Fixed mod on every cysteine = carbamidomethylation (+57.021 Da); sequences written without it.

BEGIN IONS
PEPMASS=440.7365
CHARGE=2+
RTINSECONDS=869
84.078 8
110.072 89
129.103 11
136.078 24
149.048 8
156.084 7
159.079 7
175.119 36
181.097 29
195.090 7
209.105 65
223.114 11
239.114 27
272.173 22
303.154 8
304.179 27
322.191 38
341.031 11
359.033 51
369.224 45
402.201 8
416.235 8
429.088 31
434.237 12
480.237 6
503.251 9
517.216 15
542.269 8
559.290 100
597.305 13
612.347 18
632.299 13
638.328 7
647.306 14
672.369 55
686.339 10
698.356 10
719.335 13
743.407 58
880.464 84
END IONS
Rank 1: HAIPSAER (confidence 0.98)
PTMs: none; Chemical formula: C37H61N13O12; Mass error: +2.5 ppm; Intensity explained: 55%; Protein match: La-related protein 4B (LARP4B, Q92615); Species: Homo sapiens; Precursor neutral mass: 879.458 Da; Stretches of unproven order: P4-E7
Fragment assignments: 175.119 = y1, 559.290 = y5, 672.369 = y6, 743.407 = y7, 209.105 = b2, 322.191 = b3, 542.269 = y5-NH3, 304.179 = b3-H2O, 880.464 = p, 159.079 = SA internal, 110.072 = Imm-H

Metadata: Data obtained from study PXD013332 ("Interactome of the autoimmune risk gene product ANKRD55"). In terms of species, the sample is from Homo sapiens. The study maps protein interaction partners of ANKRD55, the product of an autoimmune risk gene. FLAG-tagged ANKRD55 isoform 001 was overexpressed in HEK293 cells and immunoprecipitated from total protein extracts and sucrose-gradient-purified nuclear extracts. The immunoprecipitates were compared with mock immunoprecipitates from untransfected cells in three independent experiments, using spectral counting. Proteins were proteolysed with trypsin. Note that fragmentation was by CID.